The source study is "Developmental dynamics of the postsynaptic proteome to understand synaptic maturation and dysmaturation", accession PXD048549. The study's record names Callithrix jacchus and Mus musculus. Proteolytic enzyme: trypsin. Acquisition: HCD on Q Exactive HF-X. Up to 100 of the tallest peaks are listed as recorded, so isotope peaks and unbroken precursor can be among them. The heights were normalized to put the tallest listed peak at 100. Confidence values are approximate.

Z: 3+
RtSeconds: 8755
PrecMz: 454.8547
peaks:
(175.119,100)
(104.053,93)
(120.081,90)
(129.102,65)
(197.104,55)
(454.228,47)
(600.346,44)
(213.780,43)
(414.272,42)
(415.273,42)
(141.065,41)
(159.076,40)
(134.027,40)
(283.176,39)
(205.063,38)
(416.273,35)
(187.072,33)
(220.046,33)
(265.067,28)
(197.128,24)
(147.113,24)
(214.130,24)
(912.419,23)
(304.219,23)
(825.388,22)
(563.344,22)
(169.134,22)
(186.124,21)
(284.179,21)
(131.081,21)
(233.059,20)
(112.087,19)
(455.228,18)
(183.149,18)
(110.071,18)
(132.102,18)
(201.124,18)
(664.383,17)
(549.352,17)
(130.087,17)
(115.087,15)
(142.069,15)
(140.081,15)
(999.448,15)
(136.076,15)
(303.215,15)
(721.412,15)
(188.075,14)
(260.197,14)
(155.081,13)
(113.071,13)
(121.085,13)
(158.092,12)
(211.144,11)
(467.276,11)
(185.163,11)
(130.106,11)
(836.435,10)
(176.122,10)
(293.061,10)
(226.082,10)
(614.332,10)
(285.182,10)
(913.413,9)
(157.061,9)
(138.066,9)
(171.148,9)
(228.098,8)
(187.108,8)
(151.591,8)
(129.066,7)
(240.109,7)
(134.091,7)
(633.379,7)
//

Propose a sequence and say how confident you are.
MC(+58.01)ASSC(+58.01)DFVKR
Confidence: near certain, 99%

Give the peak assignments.
104.053 [imm M], 112.087 [imm R-NH3], 120.081 [imm F], 121.085 [imm F 13C], 158.092 [y1-NH3+], 175.119 [y1+], 176.122 [y1+ 13C], 265.067 [a2+], 293.061 [b2+], 303.215 [y2+], 549.352 [y4+], 664.383 [y5+], 825.388 [y6+], 912.419 [y7+], 999.448 [y8+]